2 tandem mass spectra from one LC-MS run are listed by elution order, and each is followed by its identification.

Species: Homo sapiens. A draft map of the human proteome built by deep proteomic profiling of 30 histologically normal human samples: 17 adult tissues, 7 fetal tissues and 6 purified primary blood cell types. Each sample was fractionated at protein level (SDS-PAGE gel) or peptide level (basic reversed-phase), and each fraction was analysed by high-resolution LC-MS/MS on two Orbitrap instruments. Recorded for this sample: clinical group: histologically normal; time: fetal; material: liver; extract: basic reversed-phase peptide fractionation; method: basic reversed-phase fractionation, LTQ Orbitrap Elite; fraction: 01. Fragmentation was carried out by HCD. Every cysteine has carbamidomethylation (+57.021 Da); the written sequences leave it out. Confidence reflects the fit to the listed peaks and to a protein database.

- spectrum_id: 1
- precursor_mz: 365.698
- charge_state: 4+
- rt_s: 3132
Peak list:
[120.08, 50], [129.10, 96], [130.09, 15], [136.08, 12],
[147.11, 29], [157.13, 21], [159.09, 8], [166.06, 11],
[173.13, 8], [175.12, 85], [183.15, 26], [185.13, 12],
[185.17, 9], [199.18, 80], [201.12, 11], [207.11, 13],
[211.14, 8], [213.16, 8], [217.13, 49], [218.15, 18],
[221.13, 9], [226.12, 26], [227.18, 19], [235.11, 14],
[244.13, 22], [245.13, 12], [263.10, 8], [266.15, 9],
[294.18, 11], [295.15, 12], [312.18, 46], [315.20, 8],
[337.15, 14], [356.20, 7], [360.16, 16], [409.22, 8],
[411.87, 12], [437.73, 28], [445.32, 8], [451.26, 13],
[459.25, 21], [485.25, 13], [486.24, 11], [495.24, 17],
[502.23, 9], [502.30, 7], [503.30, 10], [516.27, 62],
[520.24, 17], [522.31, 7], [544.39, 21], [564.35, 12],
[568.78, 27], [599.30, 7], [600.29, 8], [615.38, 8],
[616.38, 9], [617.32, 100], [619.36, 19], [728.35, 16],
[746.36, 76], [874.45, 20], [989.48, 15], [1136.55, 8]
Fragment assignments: [(120.08, "imm(F)"), (175.12, "y1"), (183.15, "int LP-28"), (199.18, "a2"), (211.14, "int LP"), (217.13, "int PF-28"), (227.18, "b2"), (235.11, "int FD-28"), (244.13, "int DK"), (245.13, "int PF"), (263.10, "int FD"), (295.15, "y2-17"), (312.18, "y2"), (360.16, "int PFD"), (411.87, "y10^3+"), (437.73, "y7^2+"), (459.25, "y3"), (486.24, "y8-18^2+"), (495.24, "y8^2+"), (516.27, "y4"), (520.24, "int FDKE"), (568.78, "y9^2+"), (599.30, "y5-18"), (600.29, "y5-17"), (617.32, "y5"), (728.35, "y6-18"), (746.36, "y6"), (874.45, "y7"), (989.48, "y8"), (1136.55, "y9")]
Peptide matches:
1) ILPFDKETGFHR: 0.99
Theoretical neutral mass: 1458.7619 Da; Bond coverage: 10 of 11; Protein match: SRA stem-loop-interacting RNA-binding protein, mitochondrial (SLIRP, Q9GZT3); Taxon: Homo sapiens

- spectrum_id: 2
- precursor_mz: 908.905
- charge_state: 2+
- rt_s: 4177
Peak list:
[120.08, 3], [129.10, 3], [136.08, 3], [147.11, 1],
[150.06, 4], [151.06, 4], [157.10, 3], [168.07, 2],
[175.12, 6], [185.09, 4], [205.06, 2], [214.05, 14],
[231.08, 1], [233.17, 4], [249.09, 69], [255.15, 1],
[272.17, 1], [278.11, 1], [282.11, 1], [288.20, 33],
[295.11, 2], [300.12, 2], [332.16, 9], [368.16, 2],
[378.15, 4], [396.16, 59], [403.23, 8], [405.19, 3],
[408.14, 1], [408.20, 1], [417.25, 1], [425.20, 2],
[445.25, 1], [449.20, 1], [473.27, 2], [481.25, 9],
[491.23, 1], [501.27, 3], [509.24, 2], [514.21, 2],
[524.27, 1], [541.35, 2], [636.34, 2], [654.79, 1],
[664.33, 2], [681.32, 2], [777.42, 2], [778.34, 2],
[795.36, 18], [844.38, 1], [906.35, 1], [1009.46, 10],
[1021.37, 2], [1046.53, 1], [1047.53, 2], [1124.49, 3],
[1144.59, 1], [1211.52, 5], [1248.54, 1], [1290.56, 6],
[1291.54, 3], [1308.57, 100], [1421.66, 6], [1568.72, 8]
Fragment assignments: [(120.08, "imm(F)"), (136.08, "imm(Y)"), (175.12, "y1"), (185.09, "b2-64"), (231.08, "b2-18"), (249.09, "b2"), (278.11, "int NY"), (282.11, "int PSD-18"), (288.20, "y2"), (295.11, "int M[Oxidation]F"), (300.12, "int PSD"), (332.16, "b3-64"), (368.16, "a3"), (378.15, "b3-18"), (396.16, "b3"), (403.23, "y3"), (408.20, "int M[Oxidation]FI"), (445.25, "b4-64"), (481.25, "a4"), (491.23, "b4-18"), (509.24, "b4"), (514.21, "int PSDVD"), (654.79, "y11^2+"), (681.32, "y5"), (778.34, "y6-17"), (795.36, "y6"), (1009.46, "y8"), (1124.49, "y9"), (1211.52, "y10"), (1290.56, "y11-18"), (1291.54, "y11-17"), (1308.57, "y11"), (1421.66, "y12"), (1568.72, "y13")]
Peptide matches:
1) TM[Oxidation]FIPSDVDNYDDIR: 0.99
Theoretical neutral mass: 1815.7985 Da; Bond coverage: 11 of 14; Protein match: Echinoderm microtubule-associated protein-like 4 (EML4, Q9HC35); Taxon: Homo sapiens